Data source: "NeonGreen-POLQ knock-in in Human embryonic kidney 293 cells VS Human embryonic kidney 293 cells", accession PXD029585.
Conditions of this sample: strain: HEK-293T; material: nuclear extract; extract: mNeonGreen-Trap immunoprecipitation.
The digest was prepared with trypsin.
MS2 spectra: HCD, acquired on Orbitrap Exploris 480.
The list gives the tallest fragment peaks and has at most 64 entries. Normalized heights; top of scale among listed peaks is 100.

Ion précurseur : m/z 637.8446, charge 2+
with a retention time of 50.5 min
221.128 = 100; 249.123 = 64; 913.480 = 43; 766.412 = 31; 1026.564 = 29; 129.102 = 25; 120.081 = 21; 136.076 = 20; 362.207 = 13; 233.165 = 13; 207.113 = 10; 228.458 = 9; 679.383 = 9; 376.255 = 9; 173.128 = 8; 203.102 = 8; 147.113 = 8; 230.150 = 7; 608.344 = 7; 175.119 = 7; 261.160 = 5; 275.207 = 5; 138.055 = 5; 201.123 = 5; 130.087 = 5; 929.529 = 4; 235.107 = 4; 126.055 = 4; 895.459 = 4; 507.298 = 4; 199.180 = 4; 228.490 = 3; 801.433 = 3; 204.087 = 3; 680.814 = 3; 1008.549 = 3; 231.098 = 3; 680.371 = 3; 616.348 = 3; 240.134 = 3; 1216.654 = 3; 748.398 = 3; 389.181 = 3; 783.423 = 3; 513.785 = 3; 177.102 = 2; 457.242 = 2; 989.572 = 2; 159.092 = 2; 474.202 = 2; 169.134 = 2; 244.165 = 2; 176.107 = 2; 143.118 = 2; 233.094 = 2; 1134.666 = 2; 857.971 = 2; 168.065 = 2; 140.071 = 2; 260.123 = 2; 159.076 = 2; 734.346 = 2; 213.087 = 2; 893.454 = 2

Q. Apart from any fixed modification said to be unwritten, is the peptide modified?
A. No, none to report.

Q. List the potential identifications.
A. TFLFSATMTKK - 0.99

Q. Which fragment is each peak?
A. y1 at 147.113 | y2 at 275.207 | y3 at 376.255 | y4 at 507.298 | y5 at 608.344 | y6 at 679.383 | y7 at 766.412 | y8 at 913.480 | y8++ at 457.242 | y9 at 1026.564 | y9++ at 513.785 | b2 at 249.123 | b3 at 362.207 | y1-H2O at 129.102 | y1-NH3 at 130.087 | y7-H2O at 748.398 | y9-H2O at 1008.549 | a2 at 221.128 | int(SA) at 159.076 | int(FS-CO) at 207.113 | int(TK) at 230.150 | int(TM) at 233.094 | int(FL-CO) at 233.165 | int(FS) at 235.107 | int(SAT) at 260.123 | int(FL) at 261.160 | imm F at 120.081

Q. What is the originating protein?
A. Probable ATP-dependent RNA helicase DDX47 (DDX47, Q9H0S4), residues 201 to 211.

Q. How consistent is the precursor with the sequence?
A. Expected m/z 637.8443; deviation +0.5 ppm.

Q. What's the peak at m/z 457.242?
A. The identity of the m/z 457.242 peak is y8++: the last 8 residues (FSATMTKK), charge 2+.